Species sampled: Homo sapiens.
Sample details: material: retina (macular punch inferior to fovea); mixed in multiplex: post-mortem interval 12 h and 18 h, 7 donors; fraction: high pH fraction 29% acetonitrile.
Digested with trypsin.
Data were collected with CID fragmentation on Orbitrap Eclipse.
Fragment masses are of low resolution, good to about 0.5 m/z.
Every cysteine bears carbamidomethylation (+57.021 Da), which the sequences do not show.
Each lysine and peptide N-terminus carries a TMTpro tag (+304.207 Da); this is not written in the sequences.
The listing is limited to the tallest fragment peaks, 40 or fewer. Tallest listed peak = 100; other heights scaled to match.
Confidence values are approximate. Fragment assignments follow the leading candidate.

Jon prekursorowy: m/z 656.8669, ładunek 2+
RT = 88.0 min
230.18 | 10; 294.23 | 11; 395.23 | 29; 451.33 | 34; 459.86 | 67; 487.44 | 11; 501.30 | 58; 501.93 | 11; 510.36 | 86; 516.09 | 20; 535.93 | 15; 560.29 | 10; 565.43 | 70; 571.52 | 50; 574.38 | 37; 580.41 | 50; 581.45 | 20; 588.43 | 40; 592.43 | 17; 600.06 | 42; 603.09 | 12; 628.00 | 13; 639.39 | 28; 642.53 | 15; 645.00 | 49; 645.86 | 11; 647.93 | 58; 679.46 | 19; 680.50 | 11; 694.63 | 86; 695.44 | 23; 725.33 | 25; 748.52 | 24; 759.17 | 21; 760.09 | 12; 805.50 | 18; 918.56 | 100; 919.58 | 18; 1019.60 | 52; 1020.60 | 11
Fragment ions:
  294.23 y2+ +QF
  395.23 y3+ +T
  565.43 y5+ +GL
  725.33 y6+ +C
  588.43 b3+ +GII
  748.52 b4+ +C
  805.50 b5+ +G
  918.56 b6+ +L
  1019.60 b7+ +T
  560.29 a3+
  647.93 parent-H2O++
  919.58 b6+ isotope
  1020.60 b7+ isotope
First choice: GIICGLTQF
Estimated confidence: 50%
Other candidates: GILCGLTQF (prob. 50%)
The I/L forms fit the peaks equally well.